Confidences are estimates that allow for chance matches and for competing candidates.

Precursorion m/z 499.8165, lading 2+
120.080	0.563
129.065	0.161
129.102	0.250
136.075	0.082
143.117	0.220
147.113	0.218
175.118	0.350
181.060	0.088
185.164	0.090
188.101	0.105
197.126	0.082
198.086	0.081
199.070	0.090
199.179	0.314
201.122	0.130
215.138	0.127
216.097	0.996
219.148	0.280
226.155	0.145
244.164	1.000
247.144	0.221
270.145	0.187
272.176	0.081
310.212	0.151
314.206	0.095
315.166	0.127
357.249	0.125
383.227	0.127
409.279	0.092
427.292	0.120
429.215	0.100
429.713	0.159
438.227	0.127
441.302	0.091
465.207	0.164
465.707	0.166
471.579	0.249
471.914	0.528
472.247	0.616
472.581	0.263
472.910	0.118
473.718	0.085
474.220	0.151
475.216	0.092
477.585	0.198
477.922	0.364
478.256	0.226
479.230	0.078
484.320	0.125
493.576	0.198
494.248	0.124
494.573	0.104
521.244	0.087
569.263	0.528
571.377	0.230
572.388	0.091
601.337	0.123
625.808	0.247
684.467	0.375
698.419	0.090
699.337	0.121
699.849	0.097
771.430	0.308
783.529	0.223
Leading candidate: TNVLTLIPK, confident
Theoretical neutral mass: 997.6172 Da | Intensity explained: 32% | Bond coverage: 6 of 8 | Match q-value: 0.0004 | Source protein: BTB domain-containing protein (ivns-1, Q21854) | Organism: Caenorhabditis elegans | Precursor neutral mass: 997.618 Da | Residues the ladder does not order: T1-N2, T5-L6
Fragment matches:
ion	m/z
y1	147.113
y2	244.164
y3	357.249
y5	571.377
y6	684.467
y7	783.529
b2	216.097
b3	315.166
y1-H2O	129.102
y2-H2O	226.155
b2-H2O	198.086
b2-NH3	199.070
a2	188.101
internal VLT	314.206
internal VLTL	427.292
internal LTLI	441.302

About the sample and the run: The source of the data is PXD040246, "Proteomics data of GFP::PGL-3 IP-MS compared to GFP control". Taxonomy: Caenorhabditis elegans. Sample details: material: embryos; treatment: heat stress (26 °C); extract: GFP-Trap immunoprecipitation. The protease here was trypsin. Acquisition details: instrument Orbitrap Exploris 480, fragmentation HCD.